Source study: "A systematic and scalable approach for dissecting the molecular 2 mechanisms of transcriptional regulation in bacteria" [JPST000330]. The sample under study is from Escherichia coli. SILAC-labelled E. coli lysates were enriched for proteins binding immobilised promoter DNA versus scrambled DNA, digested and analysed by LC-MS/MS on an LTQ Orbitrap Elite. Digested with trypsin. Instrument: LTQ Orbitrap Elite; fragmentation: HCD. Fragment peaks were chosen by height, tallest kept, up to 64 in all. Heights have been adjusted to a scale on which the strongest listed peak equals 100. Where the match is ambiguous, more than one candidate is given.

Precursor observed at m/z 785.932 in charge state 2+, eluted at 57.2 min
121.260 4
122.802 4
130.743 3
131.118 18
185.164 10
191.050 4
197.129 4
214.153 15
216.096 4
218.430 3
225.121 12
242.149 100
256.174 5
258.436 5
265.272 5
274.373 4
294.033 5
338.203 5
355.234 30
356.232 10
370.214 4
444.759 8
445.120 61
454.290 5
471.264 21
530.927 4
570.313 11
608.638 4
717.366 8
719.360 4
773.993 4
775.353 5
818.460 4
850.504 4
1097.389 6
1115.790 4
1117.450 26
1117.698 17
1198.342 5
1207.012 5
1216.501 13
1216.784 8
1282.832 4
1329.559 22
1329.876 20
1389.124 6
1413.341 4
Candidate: IQLVGDDLFVTNTK[+8.0142] [99%]
Molecular formula: C64[13C]6H115N15[15N]2O23
Bonds covered: 6 of 13
From protein: Enolase (eno, P0A6Q1)
Order not fixed by the main ion series: I1-Q2, G5-V10, T13-K14
Fragment ions:
242.149: b2
355.234: b3
471.264: y4
214.153: a2
225.121: b2-NH3
356.232: b3 iso1
256.174: y2
454.290: b4
338.203: b3-NH3
370.214: y3